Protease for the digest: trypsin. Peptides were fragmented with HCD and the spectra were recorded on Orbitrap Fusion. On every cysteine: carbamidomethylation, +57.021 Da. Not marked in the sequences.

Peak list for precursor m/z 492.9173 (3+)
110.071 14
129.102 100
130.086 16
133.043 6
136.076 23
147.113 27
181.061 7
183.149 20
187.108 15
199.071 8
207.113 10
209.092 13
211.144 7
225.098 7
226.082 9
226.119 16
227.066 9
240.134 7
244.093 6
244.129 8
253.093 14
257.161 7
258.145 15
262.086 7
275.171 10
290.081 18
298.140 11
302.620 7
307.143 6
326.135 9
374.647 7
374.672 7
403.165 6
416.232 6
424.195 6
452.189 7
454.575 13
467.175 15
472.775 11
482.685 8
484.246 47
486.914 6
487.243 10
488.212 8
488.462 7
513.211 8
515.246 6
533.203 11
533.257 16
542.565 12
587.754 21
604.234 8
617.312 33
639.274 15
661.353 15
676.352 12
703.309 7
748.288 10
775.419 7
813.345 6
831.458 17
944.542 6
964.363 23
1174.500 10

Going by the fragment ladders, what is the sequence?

The precursor sits at m/z 492.9173 with charge 3+, so the neutral mass is 1475.730 Da.

y ladder from the C-terminus, baseline water + proton = 19.018:
y1 147.113: +128.095 = K
y2 275.171: +128.058 = Q
y4 533.257: +258.086 = maybe E + E
y5 661.353: +128.096 = K
y7 831.458: +170.105 = possibly A + V, or G + L/I
y8 944.542: +113.084 = L/I
Subtracting the last y ion from MH+: 532.20 = an unread stretch

b-ion ladder, read starting at the N-terminus, from a single proton (1.007):
b2 244.129: +243.122 = possibly D + K, or R + S
b4 533.203: +289.074 = possibly C(+57.02) + E
b6 703.309: +170.106 = possibly A + V, or G + L/I

The complement of y 831.458 lies 57.02 from b 703.309: G
The complement of y 661.353 lies 113.08 from b 703.309: L/I

What the steps support is {243.122}{289.074}LGLK{258.086}QK; they leave the rest open. L is written for L/I.

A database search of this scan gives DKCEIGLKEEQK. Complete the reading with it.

243.122: DK, 243.122 by calculation
289.074: C[+57.0215]E, 289.073 by calculation
258.086: EE, 258.085 by calculation
Its calculated mass is 1475.729 Da, and the precursor gives 1475.730.

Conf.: very strong
Annotation: 147.113: y1; 275.171: y2; 533.257: y4; 661.353: y5; 831.458: y7; 416.232: y7^2; 944.542: y8; 472.775: y8^2; 617.312: y10^2; 454.575: y11^3; 244.129: b2; 533.203: b4; 703.309: b6; 129.102: y1-H2O; 130.086: y1-NH3; 257.161: y2-H2O; 258.145: y2-NH3; 515.246: y4-H2O; 226.119: b2-H2O; 486.914: precursor-H2O^3; 487.243: precursor-NH3^3; 403.165: int CEI; 133.043: immonium C(cam)
Likely also present: QDVAQDHPISEGSHCCK (4+), giving 244.093: b2; 307.143: y2; 467.175: y3; 604.234: y4; 748.288: y6; 964.363: y8; 1174.500: y10